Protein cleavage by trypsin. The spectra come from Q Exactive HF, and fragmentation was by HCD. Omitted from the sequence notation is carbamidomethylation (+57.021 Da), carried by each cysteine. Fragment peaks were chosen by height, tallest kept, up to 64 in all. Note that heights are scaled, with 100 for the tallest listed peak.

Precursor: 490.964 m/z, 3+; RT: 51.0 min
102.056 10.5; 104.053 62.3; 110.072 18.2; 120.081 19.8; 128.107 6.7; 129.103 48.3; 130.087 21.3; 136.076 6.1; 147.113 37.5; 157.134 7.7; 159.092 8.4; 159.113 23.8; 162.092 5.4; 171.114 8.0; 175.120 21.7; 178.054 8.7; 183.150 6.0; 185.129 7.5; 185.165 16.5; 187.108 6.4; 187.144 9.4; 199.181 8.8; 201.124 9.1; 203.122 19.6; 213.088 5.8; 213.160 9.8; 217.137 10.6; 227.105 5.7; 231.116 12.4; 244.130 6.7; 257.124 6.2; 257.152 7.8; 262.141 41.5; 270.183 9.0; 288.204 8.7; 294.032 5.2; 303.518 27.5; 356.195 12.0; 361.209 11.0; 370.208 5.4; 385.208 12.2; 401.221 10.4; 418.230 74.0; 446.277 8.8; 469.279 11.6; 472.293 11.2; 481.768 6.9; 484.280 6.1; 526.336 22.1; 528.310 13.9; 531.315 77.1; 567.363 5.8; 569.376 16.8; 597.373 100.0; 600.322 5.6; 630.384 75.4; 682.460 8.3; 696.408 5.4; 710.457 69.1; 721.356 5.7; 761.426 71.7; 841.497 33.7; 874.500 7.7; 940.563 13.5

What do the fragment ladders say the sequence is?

Given a precursor m/z of 490.964 and a charge of 3+, the neutral mass equals 1469.870 Da.

We read the y series from the C-terminus, starting from water plus a proton (19.018):
y1 147.113: +128.095 = K
y2 262.141: +115.028 = D
y3 361.209: +99.068 = V
y4 418.230: +57.021 = G
y5 531.315: +113.085 = L/I
y6 630.384: +99.069 = V
y7 761.426: +131.042 = M
y8 874.500: +113.074 = L/I
MH+ minus the last y ion: 596.38 = a gap that this step does not resolve

b series, reading in from the N-terminus, initial value a proton (1.007):
b(n) 526.336: +525.329 = a gap that this step does not resolve
b(n) 597.373: +71.037 = A
b(n) 710.457: +113.084 = L/I
b(n) 841.497: +131.040 = M
b(n) 940.563: +99.066 = V

Reading, N- to C-terminus: [gap 525.329]ALMVLGVDK (unresolved stretches are given as masses). L = Leu or Ile.

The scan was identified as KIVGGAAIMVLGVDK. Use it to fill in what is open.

525.329 Da is KIVGGA, whose residues add up to 525.327.
Whole peptide: calculated 1469.864 Da, measured 1469.870.

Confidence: 99%
Assigned peaks:
104.053 → imm. M
129.103 → y1-H2O
130.087 → y1-NH3
147.113 → y1
157.134 → AI-CO internal
171.114 → LG internal
185.129 → AI internal
185.165 → IV-CO internal
203.122 → MV-CO internal
213.160 → IV internal
231.116 → MV internal
244.130 → y2-H2O
257.124 → GGAA internal
262.141 → y2
270.183 → IVG internal
361.209 → y3
385.208 → LGVD internal
401.221 → MVLG internal
418.230 → y4
526.336 → b6
531.315 → y5
569.376 → a7
597.373 → b7
630.384 → y6
682.460 → a8
710.457 → b8
761.426 → y7
841.497 → b9
874.500 → y8
940.563 → b10